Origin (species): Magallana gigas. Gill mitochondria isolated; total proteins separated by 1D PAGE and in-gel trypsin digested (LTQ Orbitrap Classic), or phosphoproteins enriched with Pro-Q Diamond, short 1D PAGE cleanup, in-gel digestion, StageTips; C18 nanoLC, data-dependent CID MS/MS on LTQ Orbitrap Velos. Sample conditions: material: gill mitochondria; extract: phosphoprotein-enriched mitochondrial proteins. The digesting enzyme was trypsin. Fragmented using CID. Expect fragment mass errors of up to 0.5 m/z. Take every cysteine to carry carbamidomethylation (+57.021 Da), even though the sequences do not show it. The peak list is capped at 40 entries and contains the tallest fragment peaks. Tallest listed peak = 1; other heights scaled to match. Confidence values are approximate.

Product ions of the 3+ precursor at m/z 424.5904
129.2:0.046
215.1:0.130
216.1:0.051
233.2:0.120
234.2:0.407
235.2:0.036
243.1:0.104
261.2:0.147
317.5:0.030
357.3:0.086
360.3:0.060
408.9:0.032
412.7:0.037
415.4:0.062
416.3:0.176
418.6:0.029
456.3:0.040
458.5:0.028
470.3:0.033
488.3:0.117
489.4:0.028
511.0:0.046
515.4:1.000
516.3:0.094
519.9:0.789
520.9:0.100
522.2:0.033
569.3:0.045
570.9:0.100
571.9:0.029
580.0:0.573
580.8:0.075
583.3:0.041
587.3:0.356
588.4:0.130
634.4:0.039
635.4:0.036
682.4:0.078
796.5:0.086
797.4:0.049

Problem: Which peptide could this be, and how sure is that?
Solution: LENVLLKLDSK - very strong

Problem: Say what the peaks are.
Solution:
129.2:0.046 y1-H2O
215.1:0.130 a2
216.1:0.051 ?
233.2:0.120 ?
234.2:0.407 y2
235.2:0.036 ?
243.1:0.104 b2
261.2:0.147 ?
317.5:0.030 ?
357.3:0.086 b3
360.3:0.060 ?
408.9:0.032 y7^2+
412.7:0.037 ?
415.4:0.062 ?
416.3:0.176 ?
418.6:0.029 ?
456.3:0.040 b4
458.5:0.028 y8^2+
470.3:0.033 ?
488.3:0.117 ?
489.4:0.028 ?
511.0:0.046 ?
515.4:1.000 y9^2+
516.3:0.094 ?
519.9:0.789 b9^2+
520.9:0.100 ?
522.2:0.033 ?
569.3:0.045 b5
570.9:0.100 y10-H2O^2+
571.9:0.029 ?
580.0:0.573 y10^2+
580.8:0.075 ?
583.3:0.041 ?
587.3:0.356 ?
588.4:0.130 ?
634.4:0.039 ?
635.4:0.036 ?
682.4:0.078 b6
796.5:0.086 ?
797.4:0.049 ?